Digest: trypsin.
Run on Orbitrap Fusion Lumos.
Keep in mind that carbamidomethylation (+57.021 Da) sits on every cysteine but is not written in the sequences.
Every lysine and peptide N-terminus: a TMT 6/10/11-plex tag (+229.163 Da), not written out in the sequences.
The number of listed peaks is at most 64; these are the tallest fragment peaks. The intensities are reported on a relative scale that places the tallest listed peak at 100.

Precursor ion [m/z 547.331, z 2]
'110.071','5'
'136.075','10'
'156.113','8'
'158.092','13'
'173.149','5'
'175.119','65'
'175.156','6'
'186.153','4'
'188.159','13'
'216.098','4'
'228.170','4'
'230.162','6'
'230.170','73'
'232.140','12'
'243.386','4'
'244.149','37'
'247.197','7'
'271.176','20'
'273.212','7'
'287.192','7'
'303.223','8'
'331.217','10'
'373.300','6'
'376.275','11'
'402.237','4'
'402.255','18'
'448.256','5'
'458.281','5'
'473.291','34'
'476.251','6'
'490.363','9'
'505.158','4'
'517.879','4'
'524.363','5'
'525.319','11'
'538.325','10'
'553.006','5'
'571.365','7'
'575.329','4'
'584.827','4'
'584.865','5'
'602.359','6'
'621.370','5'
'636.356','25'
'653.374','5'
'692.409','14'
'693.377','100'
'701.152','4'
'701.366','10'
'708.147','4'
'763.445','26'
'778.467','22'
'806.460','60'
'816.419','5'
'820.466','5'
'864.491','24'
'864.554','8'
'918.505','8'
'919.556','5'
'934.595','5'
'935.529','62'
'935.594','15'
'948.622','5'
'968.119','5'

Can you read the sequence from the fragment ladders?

A neutral mass of 1092.647 Da follows from the precursor at m/z 547.331 with charge 2+.

Take water plus a proton (19.018) as the start and read the y series from the C-terminus:
y1 175.119: +156.101 = R
y? 621.370: +446.251 = a gap, left open
y? 692.409: +71.039 = A
y? 763.445: +71.036 = A
From the last y ion to the intact peptide (MH+): 330.21 = T with the terminal +229.16

b series | from N-terminus | start H+ (1.007):
b1 331.217: +330.210 = T with the terminal +229.16
b2 402.255: +71.038 = A
b3 473.291: +71.036 = A
b4 636.356: +163.065 = Y
b5 693.377: +57.021 = G
b6 806.460: +113.083 = L/I
What is left from the last b ion to MH+ less water: 269.18 = possibly L/I + R

The complement of y 175.119 lies 113.08 from b 806.460: L/I

The peptide comes out as TAAYGLLR, calculated mass 1092.649 Da. Caveat: nothing in these steps tells L from I.

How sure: confident, 99%
Peaks accounted for: imm(Y) 136.075 | y1-NH3 158.092 | y1 175.119 | tag ion 230.170 | y2-NH3 271.176 | a1 303.223 | b1 331.217 | b2 402.255 | b3 473.291 | parent-H2O²⁺ 538.325 | y5 621.370 | b4 636.356 | y6 692.409 | b5 693.377 | y7 763.445 | a6 778.467 | b6 806.460